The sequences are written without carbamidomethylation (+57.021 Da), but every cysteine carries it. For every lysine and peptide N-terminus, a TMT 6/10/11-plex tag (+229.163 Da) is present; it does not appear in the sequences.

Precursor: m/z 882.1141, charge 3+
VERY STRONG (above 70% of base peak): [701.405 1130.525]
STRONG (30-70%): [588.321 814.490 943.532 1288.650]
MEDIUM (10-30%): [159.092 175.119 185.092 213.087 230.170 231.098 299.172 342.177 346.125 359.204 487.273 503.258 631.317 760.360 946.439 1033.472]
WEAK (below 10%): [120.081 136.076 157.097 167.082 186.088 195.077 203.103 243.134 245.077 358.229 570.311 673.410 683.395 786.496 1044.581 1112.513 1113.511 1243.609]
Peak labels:
175.119  y1 +R
359.204  y3 +PS
503.258  y5 +GS
631.317  y6 +Q
760.360  y7 +E
946.439  y8 +W
1033.472  y9 +S
1130.525  y10 +P
1243.609  y11 +L
358.229  b1 +Q
487.273  b2 +E
588.321  b3 +T
701.405  b4 +L
814.490  b5 +I
943.532  b6 +E
1044.581  b7 +T
1288.650  b9 +ED
342.177  y3-17
1112.513  y10-18
570.311  b3-18
683.395  b4-18
673.410  a4
786.496  a5
157.097  PS-28 internal
167.082  PS-18 internal
185.092  PS internal
186.088  QG internal
203.103  ET-28 internal
213.087  ET-18 internal
231.098  ET internal
243.134  IE internal
245.077  ED internal
346.125  TED internal
159.092  imm(W)
230.170  intact tag
1113.511  y10-18 13C
Best candidate: QETLIETEDLLPSWEQGSPSR (near certain, 99%)
Modified residues: only the fixed ones | Elemental formula: C112[13C]4H183N28[15N]O41 | Precursor mass error: -1.0 ppm | Explained intensity: 95% | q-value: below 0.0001 | Order taken from the database: E8-D9, G17-S18, P19-S20

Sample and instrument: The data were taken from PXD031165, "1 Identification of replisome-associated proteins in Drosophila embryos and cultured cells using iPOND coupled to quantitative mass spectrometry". This one is from Drosophila melanogaster. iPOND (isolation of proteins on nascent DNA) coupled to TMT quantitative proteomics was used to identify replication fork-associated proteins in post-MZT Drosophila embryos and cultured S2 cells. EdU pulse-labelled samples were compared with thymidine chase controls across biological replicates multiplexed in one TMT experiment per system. Proteins were cut into peptides with trypsin. The technique used to fragment the peptides was HCD.